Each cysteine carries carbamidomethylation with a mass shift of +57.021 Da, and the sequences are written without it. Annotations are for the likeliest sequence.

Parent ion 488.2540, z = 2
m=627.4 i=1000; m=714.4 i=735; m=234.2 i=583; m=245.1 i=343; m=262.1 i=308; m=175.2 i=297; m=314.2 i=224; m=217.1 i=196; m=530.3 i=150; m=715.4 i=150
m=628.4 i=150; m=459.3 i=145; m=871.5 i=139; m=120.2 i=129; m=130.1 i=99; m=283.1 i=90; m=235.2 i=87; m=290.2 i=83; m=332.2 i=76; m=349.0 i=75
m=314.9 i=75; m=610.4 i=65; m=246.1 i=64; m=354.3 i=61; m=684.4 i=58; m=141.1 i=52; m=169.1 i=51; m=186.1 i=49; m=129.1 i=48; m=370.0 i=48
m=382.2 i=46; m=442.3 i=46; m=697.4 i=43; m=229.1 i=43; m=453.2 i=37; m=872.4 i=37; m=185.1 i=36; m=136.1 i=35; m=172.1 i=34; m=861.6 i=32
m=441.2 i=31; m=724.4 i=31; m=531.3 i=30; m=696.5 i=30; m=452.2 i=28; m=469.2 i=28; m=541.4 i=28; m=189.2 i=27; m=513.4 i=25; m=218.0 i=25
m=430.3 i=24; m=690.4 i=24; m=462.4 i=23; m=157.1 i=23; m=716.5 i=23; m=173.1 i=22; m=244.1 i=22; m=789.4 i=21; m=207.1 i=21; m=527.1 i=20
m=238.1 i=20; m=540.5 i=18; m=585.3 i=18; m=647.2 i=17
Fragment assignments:
imm(F) 120.2
y1-H2O 157.1
y1 175.2
y2-NH3 229.1
a2 234.2
b2-H2O 244.1
b2-NH3 245.1
y2 246.1
b2 262.1
y6 2+ 314.2
b3-NH3 332.2
y4-H2O 441.2
y4-NH3 442.3
y4 459.3
y5-NH3 513.4
y5 530.3
y5 iso1 531.3
y6-NH3 610.4
y6 627.4
y6 iso1 628.4
y7-H2O 696.5
y7-NH3 697.4
y7 714.4
y7 iso1 715.4
y8 861.6
Proposed sequence: NFSPANVAR, probability 99%
Modified residues: none
Formula: C42H66N14O13
Calculated mass: 974.4934 Da
Bond coverage: 7 of 8
Protein: Xylulose kinase (xylB, I7G1I7)
Protein positions: 346-354
Residues whose order the peaks leave open: N6-V7

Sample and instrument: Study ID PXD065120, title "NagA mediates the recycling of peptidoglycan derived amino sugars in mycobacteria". The sample under study is from Mycolicibacterium smegmatis. Conditions of this sample: material: whole cells; medium: Middlebrook 7H9; time: mid-exponential phase (OD600 0.8); genotype: nagA deletion mutant. Cleaved with trypsin. The mass spectrometer was Orbitrap Fusion. Expect fragment mass errors of up to 0.5 m/z.